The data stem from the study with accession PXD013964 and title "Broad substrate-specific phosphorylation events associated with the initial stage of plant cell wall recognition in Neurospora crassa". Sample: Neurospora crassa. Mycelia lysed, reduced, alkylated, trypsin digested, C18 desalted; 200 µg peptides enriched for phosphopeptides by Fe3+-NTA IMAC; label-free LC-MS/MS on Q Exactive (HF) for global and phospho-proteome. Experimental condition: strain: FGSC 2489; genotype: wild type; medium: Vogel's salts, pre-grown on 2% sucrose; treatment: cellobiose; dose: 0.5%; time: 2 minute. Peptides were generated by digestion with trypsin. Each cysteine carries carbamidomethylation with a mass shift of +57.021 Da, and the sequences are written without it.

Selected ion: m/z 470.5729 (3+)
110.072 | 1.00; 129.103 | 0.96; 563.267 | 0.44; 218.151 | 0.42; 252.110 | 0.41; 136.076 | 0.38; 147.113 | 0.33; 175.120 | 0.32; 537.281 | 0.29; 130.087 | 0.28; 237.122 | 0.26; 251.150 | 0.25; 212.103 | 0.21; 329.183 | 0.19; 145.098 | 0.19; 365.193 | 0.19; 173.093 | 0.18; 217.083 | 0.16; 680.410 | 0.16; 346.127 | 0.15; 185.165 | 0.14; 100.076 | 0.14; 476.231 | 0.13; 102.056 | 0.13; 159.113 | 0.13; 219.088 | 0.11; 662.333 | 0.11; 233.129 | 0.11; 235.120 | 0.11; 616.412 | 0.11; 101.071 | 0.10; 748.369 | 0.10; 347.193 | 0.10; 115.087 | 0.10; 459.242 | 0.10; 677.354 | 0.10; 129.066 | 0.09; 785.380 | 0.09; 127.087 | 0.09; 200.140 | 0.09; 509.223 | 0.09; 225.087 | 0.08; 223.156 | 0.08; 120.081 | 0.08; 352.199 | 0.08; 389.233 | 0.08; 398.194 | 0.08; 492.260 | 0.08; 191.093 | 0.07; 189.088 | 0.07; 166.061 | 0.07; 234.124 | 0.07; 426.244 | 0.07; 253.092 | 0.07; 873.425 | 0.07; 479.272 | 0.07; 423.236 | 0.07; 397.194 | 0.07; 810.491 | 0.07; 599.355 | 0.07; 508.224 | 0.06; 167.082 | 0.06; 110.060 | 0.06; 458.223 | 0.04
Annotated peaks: 147.113 y1, 218.151 y2, 347.193 y3, 476.231 y4, 563.267 y5, 662.333 y6, 873.425 y8, 173.093 b2, 423.236 b4, 537.281 b5, 748.369 b7, 129.103 y1-H2O, 130.087 y1-NH3, 200.140 y2-H2O, 329.183 y3-H2O, 458.223 y4-H2O, 145.098 a2, 346.127 internal SEE, 352.199 internal TLH, 365.193 internal LHN, 102.056 E immonium, 110.072 H immonium
Rank 1: ATLHNPNVSEEAK
Posterior probability: 0.99
Theoretical neutral mass: 1408.6947 Da
Cleavages seen: 9 of 12
Source protein: Conidiation-specific protein 6 (con-6, P34762)
Organism: Neurospora crassa
Order taken from the database: A1-T2, L3-H4, P6-N7